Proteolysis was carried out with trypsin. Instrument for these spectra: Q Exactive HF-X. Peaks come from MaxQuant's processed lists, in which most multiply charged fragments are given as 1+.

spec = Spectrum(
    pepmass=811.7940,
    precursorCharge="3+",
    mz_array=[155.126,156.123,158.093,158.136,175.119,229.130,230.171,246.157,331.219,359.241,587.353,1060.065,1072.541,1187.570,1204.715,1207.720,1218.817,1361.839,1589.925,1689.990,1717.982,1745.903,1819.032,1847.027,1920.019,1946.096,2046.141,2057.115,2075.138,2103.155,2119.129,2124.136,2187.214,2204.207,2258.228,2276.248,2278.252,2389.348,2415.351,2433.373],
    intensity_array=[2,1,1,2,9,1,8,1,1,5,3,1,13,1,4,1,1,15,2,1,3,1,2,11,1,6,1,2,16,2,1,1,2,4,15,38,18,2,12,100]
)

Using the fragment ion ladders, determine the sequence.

Precursor m/z 811.7940, charge 3+, neutral mass 2432.360 Da.

y series (read from the C-terminus; start 19.018, water plus a proton):
y1 175.119: +156.101 = R
y2 246.157: +71.038 = A
y3 359.241: +113.084 = L/I
y5 587.353: +228.112 = possibly D + L/I, or E + V, or M + P (order not shown)
y(n) 1072.541: +485.188 = a gap of unknown composition
y(n) 1187.570: +115.029 = D
y(n) 1745.903: +558.333 = a gap of unknown composition
y(n) 2103.155: +357.252 = K(+229.16)
Step from the last y ion to MH+: 330.21 = T with the terminal +229.16

b series read N-terminus first; origin at a proton (1.007):
b1 331.219: +330.212 = T with the terminal +229.16
b(n) 1361.839: +1030.620 = a gap of unknown composition
b(n) 1589.925: +228.086 = possibly M + P, or N + N (order not shown)
b(n) 1717.982: +128.057 = Q
b(n) 1847.027: +129.045 = E
b(n) 1946.096: +99.069 = V
b(n) 2075.138: +129.042 = E
From the last b ion to the whole peptide (MH+, less water): 340.22 = a gap of unknown composition

That gives (tmt)-TK(tmt)<gap 558.333>D<gap 228.086>QEVELAR; these steps do not settle the rest. Each L may be isoleucine.

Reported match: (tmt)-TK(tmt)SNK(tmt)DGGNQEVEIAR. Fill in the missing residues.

558.333 = SNK(tmt) (calculated 558.333)
228.086 = GGN (calculated 228.086)
The whole peptide comes to 2432.359 Da, against 2432.360 measured.

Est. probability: 99%
Peak identities:
y1-NH3 158.093
y1 175.119
y2-NH3 229.130
cleaved tag 230.171
y2 246.157
b1 331.219
y3 359.241
y5 587.353
y10 1072.541
y11 1187.570
b6 1361.839
b9 1589.925
a10 1689.990
b10 1717.982
y14 1745.903
a11 1819.032
b11 1847.027
b12 1946.096
b13-H2O 2057.115
b13 2075.138
y15 2103.155
precursor 2433.373